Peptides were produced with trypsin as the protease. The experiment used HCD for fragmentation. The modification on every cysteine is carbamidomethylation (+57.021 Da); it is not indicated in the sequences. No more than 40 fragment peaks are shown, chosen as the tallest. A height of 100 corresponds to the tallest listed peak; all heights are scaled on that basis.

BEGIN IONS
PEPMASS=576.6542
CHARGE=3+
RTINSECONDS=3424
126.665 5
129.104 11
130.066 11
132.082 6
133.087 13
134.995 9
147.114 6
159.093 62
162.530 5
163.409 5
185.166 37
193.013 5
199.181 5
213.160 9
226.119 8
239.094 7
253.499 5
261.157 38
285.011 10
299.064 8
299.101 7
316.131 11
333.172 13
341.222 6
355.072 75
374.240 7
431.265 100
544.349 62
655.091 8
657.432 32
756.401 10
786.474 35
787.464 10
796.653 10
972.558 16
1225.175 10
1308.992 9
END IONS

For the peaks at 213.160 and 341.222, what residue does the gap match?
Here the gap is 128.062, a match for glutamine (Q) with its residue mass of 128.059.

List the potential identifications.
VIQTQGEWELLGINK (prob. 0.99)

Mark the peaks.
y4 at 431.265, immonium W at 159.093, y5 at 544.349, y2 at 261.157, a2 at 185.166, y7 at 786.474, y6 at 657.432, y8 at 972.558, int(EW) at 316.131, y1-H2O at 129.104, b7 at 756.401, b2 at 213.160, y3 at 374.240, y1 at 147.114, b3 at 341.222

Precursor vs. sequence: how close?
The calculated value is m/z 576.6491, and the resulting error is +8.9 ppm.

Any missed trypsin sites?
There are none.

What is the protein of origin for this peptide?
5-hydroxytryptamine receptor 3C (HTR3C, Q8WXA8), residues 208 to 222.